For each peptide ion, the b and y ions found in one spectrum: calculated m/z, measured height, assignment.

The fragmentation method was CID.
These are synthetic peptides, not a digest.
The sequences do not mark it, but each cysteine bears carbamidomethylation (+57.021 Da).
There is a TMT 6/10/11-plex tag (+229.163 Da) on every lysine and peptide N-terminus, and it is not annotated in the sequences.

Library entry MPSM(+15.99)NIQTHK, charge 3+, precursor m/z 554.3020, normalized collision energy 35
257.171 274 y2^2+
307.695 215 y3^2+
361.211 274 b1
371.724 176 y4^2+
376.276 685 y1
428.266 215 y5^2+
458.263 78 b2
485.288 59 y6^2+
513.335 999 y2
545.295 509 b3
602.321 59 y8^2+
614.382 783 y3
643.315 176 b9^2+
650.848 431 y9^2+
692.331 235 b4
742.441 705 y4
806.374 490 b5
855.525 98 y5
919.458 255 b6
1047.516 78 b7
1148.564 98 b8

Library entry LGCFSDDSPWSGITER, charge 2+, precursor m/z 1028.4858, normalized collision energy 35
343.254 390 b1
400.276 40 b2
405.209 10 y3
518.293 10 y4
560.306 100 b3
574.273 10 y10^2+
575.315 60 y5
662.347 60 y6
707.375 100 b4
748.836 10 y13^2+
794.407 100 b5
828.852 20 y14^2+
848.426 70 y7
857.362 20 y15^2+
909.434 999 b6
945.479 200 y8
1032.511 130 y9
1111.493 200 b8
1147.538 410 y10
1262.565 50 y11
1349.597 90 y12
1394.625 50 b10
1481.657 30 b11
1496.665 40 y13
1538.678 20 b12
1651.762 40 b13
1656.696 10 y14
1713.717 100 y15
1752.810 20 b14
1881.853 60 b15

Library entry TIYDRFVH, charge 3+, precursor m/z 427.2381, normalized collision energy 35
156.077 170 y1
279.661 120 y4^2+
331.218 10 b1
402.214 20 y3
418.706 160 y6^2+
439.750 90 b5^2+
444.302 40 b2
513.284 190 b6^2+
562.819 999 b7^2+
673.342 10 y5
722.392 80 b4

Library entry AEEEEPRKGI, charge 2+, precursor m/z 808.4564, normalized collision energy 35
301.207 100 b1
400.271 180 y5^2+
430.250 260 b2
464.793 50 y6^2+
529.314 120 y7^2+
535.769 30 b7^2+
546.381 180 y3
559.292 390 b3
593.835 240 y8^2+
658.356 40 y9^2+
688.335 779 b4
702.482 30 y4
714.398 120 b8^2+
742.909 310 b9^2+
817.378 999 b5
914.430 10 b6
928.578 270 y6
1057.620 240 y7
1070.532 100 b7
1186.663 190 y8
1315.706 120 y9

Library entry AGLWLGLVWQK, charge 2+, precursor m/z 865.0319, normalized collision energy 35
301.207 120 b1
358.229 200 b2
376.276 490 y1
471.313 450 b3
504.334 240 y2
536.839 20 y7^2+
629.879 140 y8^2+
657.392 649 b4
686.421 20 y9^2+
690.414 819 y3
714.932 60 y10^2+
770.476 739 b5
789.482 500 y4
827.498 390 b6
902.566 200 y5
940.582 470 b7
959.588 999 y6
1039.650 679 b8
1072.672 460 y7
1225.729 200 b9
1258.751 480 y8
1353.788 270 b10
1371.835 130 y9
1428.856 150 y10